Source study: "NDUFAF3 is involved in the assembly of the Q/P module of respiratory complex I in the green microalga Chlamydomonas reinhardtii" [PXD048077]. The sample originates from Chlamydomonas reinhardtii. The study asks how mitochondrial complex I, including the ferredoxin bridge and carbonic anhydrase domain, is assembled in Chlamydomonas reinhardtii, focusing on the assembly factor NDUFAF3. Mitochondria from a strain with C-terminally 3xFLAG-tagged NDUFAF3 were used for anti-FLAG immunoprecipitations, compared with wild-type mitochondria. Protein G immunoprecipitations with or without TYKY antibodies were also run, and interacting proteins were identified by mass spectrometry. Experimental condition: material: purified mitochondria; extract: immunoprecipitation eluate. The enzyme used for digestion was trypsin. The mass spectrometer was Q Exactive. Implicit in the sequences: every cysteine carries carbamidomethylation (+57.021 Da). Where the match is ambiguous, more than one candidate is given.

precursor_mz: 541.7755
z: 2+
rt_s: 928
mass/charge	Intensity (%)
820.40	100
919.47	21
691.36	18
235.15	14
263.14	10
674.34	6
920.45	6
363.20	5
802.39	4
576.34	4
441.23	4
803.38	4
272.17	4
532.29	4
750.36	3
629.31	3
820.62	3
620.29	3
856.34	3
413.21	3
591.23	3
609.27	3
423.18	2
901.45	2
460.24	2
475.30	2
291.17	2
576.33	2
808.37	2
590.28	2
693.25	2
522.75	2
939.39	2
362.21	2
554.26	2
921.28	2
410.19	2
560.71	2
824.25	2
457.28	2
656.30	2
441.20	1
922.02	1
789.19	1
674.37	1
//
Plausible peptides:
  YVEDTLASGK - 99%
Theoretical neutral mass: 1081.5292 Da
Bond coverage: 6 of 9
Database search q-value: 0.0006
Source protein: Citrate synthase (CHLRE_12g514750v5, A8JHC9)
Protein's organism: Chlamydomonas reinhardtii
Neutral mass: 1081.536 Da
Order taken from the database: T5-L6, S8-K10
Interpreted peaks:
820.40,y8
919.47,y9
691.36,y7
235.15,a2
263.14,b2
674.34,y7-NH3
802.39,y8-H2O
576.34,y6
803.38,y8-NH3
901.45,y9-H2O
460.24,y9^2
291.17,y3
362.21,y4
457.28,y5-H2O